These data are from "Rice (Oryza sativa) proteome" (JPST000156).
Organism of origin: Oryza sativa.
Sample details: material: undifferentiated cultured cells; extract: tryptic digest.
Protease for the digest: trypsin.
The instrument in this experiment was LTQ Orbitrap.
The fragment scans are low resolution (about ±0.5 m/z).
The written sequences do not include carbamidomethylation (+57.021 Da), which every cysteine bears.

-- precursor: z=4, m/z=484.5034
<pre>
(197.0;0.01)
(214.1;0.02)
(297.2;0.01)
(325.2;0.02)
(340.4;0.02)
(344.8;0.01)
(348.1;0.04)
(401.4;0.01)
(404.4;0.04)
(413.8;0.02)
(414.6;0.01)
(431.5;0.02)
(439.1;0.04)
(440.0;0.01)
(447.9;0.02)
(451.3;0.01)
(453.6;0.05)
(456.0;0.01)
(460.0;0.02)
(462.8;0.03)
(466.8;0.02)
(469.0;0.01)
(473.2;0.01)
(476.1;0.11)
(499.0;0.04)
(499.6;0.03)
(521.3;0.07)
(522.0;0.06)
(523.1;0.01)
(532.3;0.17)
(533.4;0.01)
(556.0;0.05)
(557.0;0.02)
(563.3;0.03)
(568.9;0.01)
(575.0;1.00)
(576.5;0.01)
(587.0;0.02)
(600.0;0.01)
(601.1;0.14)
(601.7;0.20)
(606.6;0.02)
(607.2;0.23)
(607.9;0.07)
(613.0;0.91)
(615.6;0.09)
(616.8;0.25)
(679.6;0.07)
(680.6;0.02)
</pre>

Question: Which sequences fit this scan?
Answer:
1. VNGAVHKGMPHKFYHGR [very high]

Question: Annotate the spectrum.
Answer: 348.1 is y8^3, 404.4 is y6^2, 447.9 is b9^2, 521.3 is y8^2, 532.3 is y4, 533.4 is y4 13C, 575.0 is y15^3, 613.0 is y16^3, 615.6 is y10^2

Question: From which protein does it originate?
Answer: 60S ribosomal protein L21 (OsJ_31823, A3C5J8), residues 44 to 60; number of other genes with the same peptide: 2.

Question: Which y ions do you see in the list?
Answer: y4, y6, y8, y10, y15 and y16.